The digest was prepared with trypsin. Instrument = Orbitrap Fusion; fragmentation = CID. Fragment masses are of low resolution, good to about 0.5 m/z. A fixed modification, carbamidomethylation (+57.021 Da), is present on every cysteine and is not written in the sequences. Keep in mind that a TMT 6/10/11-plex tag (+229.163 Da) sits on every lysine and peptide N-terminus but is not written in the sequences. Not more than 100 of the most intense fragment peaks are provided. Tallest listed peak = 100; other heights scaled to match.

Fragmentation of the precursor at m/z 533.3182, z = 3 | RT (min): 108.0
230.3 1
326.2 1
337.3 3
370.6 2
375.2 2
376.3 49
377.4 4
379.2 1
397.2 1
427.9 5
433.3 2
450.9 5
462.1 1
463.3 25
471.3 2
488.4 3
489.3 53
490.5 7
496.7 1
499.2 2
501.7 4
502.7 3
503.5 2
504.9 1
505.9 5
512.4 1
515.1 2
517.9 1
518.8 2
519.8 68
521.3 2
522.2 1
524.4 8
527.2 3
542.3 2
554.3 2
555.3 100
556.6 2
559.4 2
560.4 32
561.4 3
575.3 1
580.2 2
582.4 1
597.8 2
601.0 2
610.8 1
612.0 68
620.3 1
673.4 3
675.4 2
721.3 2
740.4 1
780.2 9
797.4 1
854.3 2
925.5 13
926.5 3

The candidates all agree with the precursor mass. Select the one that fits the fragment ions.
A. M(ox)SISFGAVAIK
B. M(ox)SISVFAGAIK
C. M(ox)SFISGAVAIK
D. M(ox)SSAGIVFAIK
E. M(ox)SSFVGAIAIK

E. b and y ions matched to peaks: 4 for A, 4 for B, 4 for C, 6 for D and 10 for E.

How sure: 0.99
Marked peaks: y1 (376.3); y2 (489.3); y3 (560.4); y4 (673.4); y4 2+ (337.3); y7 2+ (450.9); y8 2+ (524.4); b6 2+ (427.9); b7 (925.5); b7 2+ (463.3); b8 2+ (519.8); b9 2+ (555.3); y2-H2O (471.3); y1 M+1 (377.4); y2 M+1 (490.5); y3 M+1 (561.4); b7 M+1 (926.5)